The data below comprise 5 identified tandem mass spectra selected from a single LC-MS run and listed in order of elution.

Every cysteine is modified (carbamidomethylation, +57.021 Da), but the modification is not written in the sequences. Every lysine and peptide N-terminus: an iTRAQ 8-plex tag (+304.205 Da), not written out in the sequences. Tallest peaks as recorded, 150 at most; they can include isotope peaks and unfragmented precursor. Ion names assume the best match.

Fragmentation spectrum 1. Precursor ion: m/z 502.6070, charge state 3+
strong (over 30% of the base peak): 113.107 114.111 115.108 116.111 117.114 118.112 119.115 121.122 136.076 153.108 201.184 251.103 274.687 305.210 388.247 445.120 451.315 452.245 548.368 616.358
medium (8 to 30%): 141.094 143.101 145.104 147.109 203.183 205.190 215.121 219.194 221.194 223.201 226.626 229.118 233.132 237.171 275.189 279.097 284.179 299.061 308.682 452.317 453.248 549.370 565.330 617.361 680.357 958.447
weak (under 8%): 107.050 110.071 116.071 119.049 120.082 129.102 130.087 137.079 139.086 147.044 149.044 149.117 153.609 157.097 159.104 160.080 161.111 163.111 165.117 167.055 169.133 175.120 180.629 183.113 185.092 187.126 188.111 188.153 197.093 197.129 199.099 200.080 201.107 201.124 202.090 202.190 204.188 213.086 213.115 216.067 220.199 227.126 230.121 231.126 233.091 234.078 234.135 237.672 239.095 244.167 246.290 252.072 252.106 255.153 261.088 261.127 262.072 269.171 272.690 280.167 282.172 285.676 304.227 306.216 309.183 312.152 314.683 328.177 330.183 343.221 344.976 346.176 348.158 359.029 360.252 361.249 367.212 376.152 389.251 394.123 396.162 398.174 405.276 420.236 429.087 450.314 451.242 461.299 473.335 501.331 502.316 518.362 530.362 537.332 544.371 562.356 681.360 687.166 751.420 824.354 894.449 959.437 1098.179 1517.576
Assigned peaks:
136.076	imm Y
452.245	b1
451.315	y1
548.368	y2
274.687	y2²⁺
117.114	reporter ion
119.115	reporter ion
616.358	b3-CH4SO
118.112	reporter ion
116.111	reporter ion
113.107	reporter ion
121.122	reporter ion
115.108	reporter ion
114.111	reporter ion
305.210	whole tag
680.357	b3
275.189	y2²⁺ M+1
549.370	y2 M+1
958.447	b5
453.248	b1 M+1
452.317	y1 M+1
617.361	b3-CH4SO M+1
565.330	b2
137.079	imm Y M+1
894.449	b5-CH4SO
501.331	b2-CH4SO
537.332	a2
681.360	b3 M+1
376.152	YDP internal
530.362	y2-H2O
394.123	DYD internal
959.437	b5 M+1
306.216	whole tag M+1
Call: M[Oxidation]LDYDPK - 0.98

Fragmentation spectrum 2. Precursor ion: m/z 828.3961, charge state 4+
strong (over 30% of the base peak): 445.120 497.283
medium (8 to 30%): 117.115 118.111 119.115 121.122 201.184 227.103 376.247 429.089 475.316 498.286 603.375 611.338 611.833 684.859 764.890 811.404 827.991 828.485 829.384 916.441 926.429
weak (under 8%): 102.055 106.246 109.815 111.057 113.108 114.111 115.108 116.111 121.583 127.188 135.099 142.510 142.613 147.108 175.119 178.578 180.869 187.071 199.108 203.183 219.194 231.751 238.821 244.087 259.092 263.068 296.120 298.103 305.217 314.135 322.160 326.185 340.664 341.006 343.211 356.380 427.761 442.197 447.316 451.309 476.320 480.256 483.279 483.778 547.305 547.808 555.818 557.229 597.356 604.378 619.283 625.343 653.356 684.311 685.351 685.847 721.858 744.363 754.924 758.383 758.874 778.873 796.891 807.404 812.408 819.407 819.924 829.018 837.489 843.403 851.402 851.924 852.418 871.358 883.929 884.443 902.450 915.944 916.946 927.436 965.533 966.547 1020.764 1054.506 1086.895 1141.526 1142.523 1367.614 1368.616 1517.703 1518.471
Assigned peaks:
497.283	y5
603.375	b3
811.404	y8
376.247	b1
611.338	b8²⁺
498.286	y5 M+1
611.833	b8²⁺ M+1
475.316	b2
684.859	b9²⁺
118.111	reporter ion
117.115	reporter ion
121.122	reporter ion
926.429	y9
119.115	reporter ion
114.111	reporter ion
685.351	b9²⁺ M+1
116.111	reporter ion
115.108	reporter ion
1141.526	y11
113.108	reporter ion
483.279	b6²⁺
851.402	b12²⁺
915.944	b13²⁺
837.489	b5
480.256	y5-NH3
927.436	y9 M+1
1367.614	y13
1368.616	y13 M+1
758.874	b10²⁺ M+1
314.135	PES internal
604.378	b3 M+1
625.343	y6
812.408	parent-CH4SO⁴⁺
684.311	y13²⁺
1142.523	y11 M+1
175.119	y1
965.533	b6
758.383	b10²⁺
547.305	b7²⁺
442.197	PESQ internal
343.211	y3
1054.506	y10
685.847	b9²⁺ M+2
966.547	b6 M+1
476.320	b2 M+1
305.217	whole tag
102.055	imm E
296.120	PES-H2O internal
326.185	y3-NH3
483.778	b6²⁺ M+1
447.316	a2
Call: AVQPHQQQM[Oxidation]FGEELPESQDGEQPGPAR - 0.99

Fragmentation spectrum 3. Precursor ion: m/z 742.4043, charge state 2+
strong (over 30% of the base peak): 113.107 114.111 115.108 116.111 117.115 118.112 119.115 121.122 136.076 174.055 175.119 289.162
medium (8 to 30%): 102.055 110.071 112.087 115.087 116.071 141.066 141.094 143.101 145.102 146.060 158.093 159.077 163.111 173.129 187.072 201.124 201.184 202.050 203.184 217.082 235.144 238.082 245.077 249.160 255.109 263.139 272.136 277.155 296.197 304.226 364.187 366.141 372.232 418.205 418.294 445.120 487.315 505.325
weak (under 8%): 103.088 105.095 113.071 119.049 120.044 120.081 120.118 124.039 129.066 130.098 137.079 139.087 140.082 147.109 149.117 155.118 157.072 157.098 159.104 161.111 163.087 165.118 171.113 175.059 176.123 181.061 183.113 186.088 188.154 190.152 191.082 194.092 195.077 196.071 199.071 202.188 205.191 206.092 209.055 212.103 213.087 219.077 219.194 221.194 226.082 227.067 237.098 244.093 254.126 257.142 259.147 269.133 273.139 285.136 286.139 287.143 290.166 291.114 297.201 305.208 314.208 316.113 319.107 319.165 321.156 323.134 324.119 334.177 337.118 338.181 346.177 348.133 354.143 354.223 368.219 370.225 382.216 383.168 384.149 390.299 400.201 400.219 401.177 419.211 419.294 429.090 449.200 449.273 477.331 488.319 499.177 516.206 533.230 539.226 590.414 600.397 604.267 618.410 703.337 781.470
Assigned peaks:
136.076	imm Y
118.112	reporter ion
121.122	reporter ion
117.115	reporter ion
114.111	reporter ion
115.108	reporter ion
119.115	reporter ion
175.119	y1
116.111	reporter ion
113.107	reporter ion
289.162	y2
158.093	y1-NH3
272.136	y2-NH3
418.205	y3
418.294	b1
112.087	imm R-NH3
487.315	b2-H2O
505.325	b2
364.187	SLY internal
102.055	imm E
137.079	imm Y M+1
401.177	y3-NH3
305.208	whole tag
618.410	b3
600.397	b3-H2O
286.139	VAD internal
400.201	y3-H2O
390.299	a1
604.267	y5
176.123	y1 M+1
120.118	reporter ion
316.113	ADE internal
533.230	y4
419.211	y3 M+1
516.206	y4-NH3
290.166	y2 M+1
590.414	a3
477.331	a2
346.177	SLY-H2O internal
334.177	YVA internal
419.294	b1 M+1
703.337	y6
488.319	b2-H2O M+1
273.139	y2-NH3 M+1
781.470	b4
449.200	YVAD internal
Call: LSLYVADENR - 0.99

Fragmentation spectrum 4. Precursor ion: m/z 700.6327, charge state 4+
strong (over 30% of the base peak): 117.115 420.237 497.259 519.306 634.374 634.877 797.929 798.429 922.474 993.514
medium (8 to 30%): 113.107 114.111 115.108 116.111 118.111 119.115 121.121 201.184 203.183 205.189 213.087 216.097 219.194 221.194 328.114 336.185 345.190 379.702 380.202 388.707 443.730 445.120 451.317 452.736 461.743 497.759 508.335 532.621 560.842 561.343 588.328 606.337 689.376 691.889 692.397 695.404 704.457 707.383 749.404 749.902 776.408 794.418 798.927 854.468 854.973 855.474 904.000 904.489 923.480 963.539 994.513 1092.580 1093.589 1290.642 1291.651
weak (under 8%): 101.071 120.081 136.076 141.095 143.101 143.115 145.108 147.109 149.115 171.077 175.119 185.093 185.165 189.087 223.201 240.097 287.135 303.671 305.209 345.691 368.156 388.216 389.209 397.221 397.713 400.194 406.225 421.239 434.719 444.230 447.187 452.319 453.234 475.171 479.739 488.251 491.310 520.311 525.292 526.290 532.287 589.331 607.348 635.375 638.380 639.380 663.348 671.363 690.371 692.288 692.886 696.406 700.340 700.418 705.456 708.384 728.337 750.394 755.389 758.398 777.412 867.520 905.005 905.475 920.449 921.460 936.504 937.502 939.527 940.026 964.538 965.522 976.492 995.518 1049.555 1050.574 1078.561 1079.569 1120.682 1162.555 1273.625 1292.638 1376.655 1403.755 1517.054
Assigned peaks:
797.929	y11²⁺
798.429	y11²⁺ M+1
993.514	b7
634.374	y8²⁺
519.306	b2
420.237	b1
922.474	b6
634.877	y8²⁺ M+1
117.115	reporter ion
691.889	y9²⁺
119.115	reporter ion
606.337	b3
118.111	reporter ion
994.513	b7 M+1
692.397	y9²⁺ M+1
798.927	y11²⁺ M+2
854.468	y12²⁺
854.973	y12²⁺ M+1
121.121	reporter ion
707.383	b4
560.842	y7²⁺
588.328	b3-H2O
116.111	reporter ion
113.107	reporter ion
115.108	reporter ion
689.376	b4-H2O
114.111	reporter ion
328.114	PDD internal
1092.580	b8
216.097	SQ internal
923.480	b6 M+1
561.343	y7²⁺ M+1
508.335	y2
776.408	b5-H2O
904.489	y13²⁺ M+1
704.457	y4
451.317	y1
749.404	y10²⁺
749.902	y10²⁺ M+1
794.418	b5
904.000	y13²⁺
213.087	PD internal
1093.589	b8 M+1
855.474	y12²⁺ M+2
520.311	b2 M+1
101.071	imm Q
421.239	b1 M+1
635.375	y8²⁺ M+2
708.384	b4 M+1
705.456	y4 M+1
777.412	b5-H2O M+1
136.076	imm Y
589.331	b3-H2O M+1
867.520	y5
171.077	ST-H2O internal
532.287	y11³⁺
607.348	b3 M+1
287.135	SQA internal
750.394	y10²⁺ M+2
305.209	whole tag
995.518	b7 M+2
690.371	b4-H2O M+1
940.026	y14²⁺ M+1
728.337	PDDFPR internal
185.093	PD-CO internal
939.527	y14²⁺
965.522	a7
452.319	y1 M+1
976.492	b7-NH3
189.087	ST internal
905.005	y13²⁺ M+2
1120.682	y7
491.310	a2
Call: DVSTSQAVLPDDFPRYPVGK - 0.99

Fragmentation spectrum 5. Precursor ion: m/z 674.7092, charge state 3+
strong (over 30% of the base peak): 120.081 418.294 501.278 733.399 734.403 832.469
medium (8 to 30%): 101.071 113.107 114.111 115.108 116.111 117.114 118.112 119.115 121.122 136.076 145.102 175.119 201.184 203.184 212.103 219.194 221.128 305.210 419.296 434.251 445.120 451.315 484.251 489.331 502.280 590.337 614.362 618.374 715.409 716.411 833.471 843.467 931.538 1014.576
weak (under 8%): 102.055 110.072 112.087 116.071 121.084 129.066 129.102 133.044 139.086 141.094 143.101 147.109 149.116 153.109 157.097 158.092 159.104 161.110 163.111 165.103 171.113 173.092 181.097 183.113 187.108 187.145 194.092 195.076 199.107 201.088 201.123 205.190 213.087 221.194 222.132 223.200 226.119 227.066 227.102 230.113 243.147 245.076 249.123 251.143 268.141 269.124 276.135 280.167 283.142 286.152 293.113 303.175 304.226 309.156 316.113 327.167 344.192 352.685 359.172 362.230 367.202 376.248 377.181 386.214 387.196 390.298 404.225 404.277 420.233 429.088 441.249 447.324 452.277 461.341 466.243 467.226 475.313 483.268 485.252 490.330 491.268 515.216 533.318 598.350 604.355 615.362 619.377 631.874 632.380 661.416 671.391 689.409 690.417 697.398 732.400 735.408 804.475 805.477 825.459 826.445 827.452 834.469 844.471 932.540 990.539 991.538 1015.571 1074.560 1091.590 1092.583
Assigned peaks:
733.399	b4
418.294	b1
501.278	y4
734.403	b4 M+1
832.469	b5
114.111	reporter ion
121.122	reporter ion
116.111	reporter ion
489.331	b2
117.114	reporter ion
118.112	reporter ion
119.115	reporter ion
115.108	reporter ion
175.119	y1
715.409	y6
113.107	reporter ion
221.128	TF-CO internal
484.251	y4-NH3
618.374	b3
833.471	b5 M+1
305.210	whole tag
212.103	QT-H2O internal
502.280	y4 M+1
614.362	y5
716.411	y6 M+1
1014.576	b7-H2O
931.538	b6
101.071	imm Q
843.467	y7
419.296	b1 M+1
230.113	QT internal
286.152	y2-NH3
804.475	a5
309.156	PTQ-H2O internal
404.225	y3
359.172	TFQ-H2O internal
276.135	FQ internal
1015.571	b7-H2O M+1
390.298	a1
844.471	y7 M+1
490.330	b2 M+1
735.408	b4 M+2
316.113	AED internal
201.123	VT internal
826.445	y7-NH3
327.167	PTQ internal
619.377	b3 M+1
251.143	y4²⁺
183.113	VT-H2O internal
387.196	y3-NH3
158.092	y1-NH3
199.107	PT internal
201.088	AE internal
991.538	y8 M+1
932.540	b6 M+1
483.268	y4-H2O
249.123	TF internal
102.055	imm E
485.252	y4-NH3 M+1
303.175	y2
1092.583	y9 M+1
990.539	y8
834.469	b5 M+2
615.362	y5 M+1
227.066	ED-H2O internal
245.076	ED internal
825.459	y7-H2O
1091.590	y9
181.097	PT-H2O internal
222.132	TF-CO internal M+1
805.477	a5 M+1
827.452	y7-NH3 M+1
377.181	TFQ internal
112.087	imm R-NH3
697.398	y6-H2O
461.341	a2
171.113	PT-CO internal
173.092	AE-CO internal
386.214	y3-H2O
1074.560	y9-NH3
Call: LAEDVVTFQTLPTQR - 0.99

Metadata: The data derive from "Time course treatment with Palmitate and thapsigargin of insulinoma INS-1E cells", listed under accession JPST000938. Material from Rattus rattus was analysed. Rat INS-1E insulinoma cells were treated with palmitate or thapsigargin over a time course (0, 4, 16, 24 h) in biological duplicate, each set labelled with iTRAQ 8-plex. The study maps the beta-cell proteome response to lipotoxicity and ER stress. Sample conditions: material: INS-1E insulinoma cells; strain: INS-1E. Proteolytic enzyme: trypsin. Mass spectrometer: LTQ Orbitrap Velos. Fragmentation method: HCD.